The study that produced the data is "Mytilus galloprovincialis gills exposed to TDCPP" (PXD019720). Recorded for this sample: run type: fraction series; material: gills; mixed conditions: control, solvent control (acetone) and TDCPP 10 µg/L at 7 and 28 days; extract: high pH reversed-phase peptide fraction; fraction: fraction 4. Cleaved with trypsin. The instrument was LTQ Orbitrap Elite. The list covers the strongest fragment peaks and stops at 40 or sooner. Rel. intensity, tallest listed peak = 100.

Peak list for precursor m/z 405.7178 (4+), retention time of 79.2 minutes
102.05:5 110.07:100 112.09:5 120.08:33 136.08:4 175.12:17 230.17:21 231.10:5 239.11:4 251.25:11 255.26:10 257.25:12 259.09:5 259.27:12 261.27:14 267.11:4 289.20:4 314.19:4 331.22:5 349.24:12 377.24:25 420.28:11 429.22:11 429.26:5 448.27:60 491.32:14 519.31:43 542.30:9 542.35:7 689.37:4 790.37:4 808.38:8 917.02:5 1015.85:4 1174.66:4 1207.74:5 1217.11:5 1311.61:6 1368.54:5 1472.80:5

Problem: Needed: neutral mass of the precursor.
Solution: 1618.842 Da, i.e. (m/z − 1.00728) × 4.

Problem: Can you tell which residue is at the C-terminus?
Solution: The residue is arginine (R).

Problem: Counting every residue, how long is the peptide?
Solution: It has 11 residues.

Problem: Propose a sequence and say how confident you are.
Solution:
#1 [TMT6plex]-FAAHEEFLDRR, near certain

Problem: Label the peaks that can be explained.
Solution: E immonium (102.05), H immonium (110.07), R-NH3 immonium (112.09), F immonium (120.08), y1 (175.12), intact tag (230.17), internal-EE-CO (231.10), internal-HE-CO (239.11), internal-EE (259.09), internal-HE (267.11), y2-NH3 (314.19), y2 (331.22), a1 (349.24), b1 (377.24), a2 (420.28), y3-NH3 (429.22), b2 (448.27), a3 (491.32), b3 (519.31), y4-NH3 (542.30), y5-NH3 (689.37)

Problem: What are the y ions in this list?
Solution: y1 and y2.